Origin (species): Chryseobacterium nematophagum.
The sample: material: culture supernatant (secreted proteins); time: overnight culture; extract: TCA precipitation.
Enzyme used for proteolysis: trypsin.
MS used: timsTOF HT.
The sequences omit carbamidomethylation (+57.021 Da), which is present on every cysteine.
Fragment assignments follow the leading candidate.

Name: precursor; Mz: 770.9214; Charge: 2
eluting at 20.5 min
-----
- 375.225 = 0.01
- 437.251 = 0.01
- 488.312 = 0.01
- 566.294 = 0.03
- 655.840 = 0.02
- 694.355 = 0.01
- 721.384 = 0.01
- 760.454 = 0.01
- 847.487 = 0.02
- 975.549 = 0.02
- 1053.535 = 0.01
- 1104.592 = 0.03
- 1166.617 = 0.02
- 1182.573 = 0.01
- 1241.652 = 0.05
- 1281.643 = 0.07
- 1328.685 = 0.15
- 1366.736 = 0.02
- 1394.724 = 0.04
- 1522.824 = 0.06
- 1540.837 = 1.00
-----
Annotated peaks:
375.225: y3
488.312: y4
760.454: y7
847.487: y8
975.549: y9
1104.592: y10
1241.652: y11
1328.685: y12
721.384: y13²⁺
437.251: b4
566.294: b5
694.355: b6
1053.535: b10
1166.617: b11
1281.643: b12
1394.724: b13
655.840: y12-H2O²⁺
1366.736: a13
1540.837: prec
Proposed peptide: VISHEQSSGKLDLK
Assignment confidence: very strong
Other candidates: nothing close
Monoisotopic mass: 1539.8257 Da; Error: +1.7 ppm; Matched intensity: 95%; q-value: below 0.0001; Observed mass: 1539.828 Da; Order not fixed by the main ion series: S8-K10